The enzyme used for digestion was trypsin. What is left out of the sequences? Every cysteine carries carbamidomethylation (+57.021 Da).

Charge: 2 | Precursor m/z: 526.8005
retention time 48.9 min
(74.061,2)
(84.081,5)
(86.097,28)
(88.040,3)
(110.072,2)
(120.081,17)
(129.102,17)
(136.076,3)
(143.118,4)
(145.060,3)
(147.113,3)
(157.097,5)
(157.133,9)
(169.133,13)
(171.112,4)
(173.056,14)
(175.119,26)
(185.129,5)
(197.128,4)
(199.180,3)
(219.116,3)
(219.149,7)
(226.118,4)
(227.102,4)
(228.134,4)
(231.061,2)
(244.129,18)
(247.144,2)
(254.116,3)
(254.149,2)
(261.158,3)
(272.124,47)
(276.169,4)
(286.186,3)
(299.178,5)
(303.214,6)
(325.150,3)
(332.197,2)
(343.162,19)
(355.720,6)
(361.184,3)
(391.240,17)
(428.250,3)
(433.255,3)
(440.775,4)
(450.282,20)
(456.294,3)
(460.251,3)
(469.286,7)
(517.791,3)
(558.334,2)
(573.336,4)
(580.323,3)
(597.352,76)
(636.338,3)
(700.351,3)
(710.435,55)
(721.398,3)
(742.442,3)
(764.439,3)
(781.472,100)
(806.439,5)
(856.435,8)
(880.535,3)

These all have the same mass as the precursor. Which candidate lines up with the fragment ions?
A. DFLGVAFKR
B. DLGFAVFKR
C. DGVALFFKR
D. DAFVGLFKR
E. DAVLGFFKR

Best fit: C

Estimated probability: 99%
What each peak is: 175.119: y1; 303.214: y2; 450.282: y3; 597.352: y4; 299.178: y4^2+; 710.435: y5; 355.720: y5^2+; 781.472: y6; 391.240: y6^2+; 880.535: y7; 440.775: y7^2+; 469.286: y8^2+; 173.056: b2; 272.124: b3; 343.162: b4; 286.186: y2-NH3; 433.255: y3-NH3; 580.323: y4-NH3; 764.439: y6-NH3; 254.116: b3-H2O; 325.150: b4-H2O; 88.040: a1; 145.060: a2; 244.129: a3; 517.791: p-H2O^2+; 129.102: int GV-CO; 143.118: int VA-CO; 157.097: int GV; 157.133: int AL-CO; 171.112: int VA; 185.129: int AL; 228.134: int GVA; 261.158: int LF; 276.169: int FK; 332.197: int ALF; 84.081: immonium K-NH3; 86.097: immonium L/I; 120.081: immonium F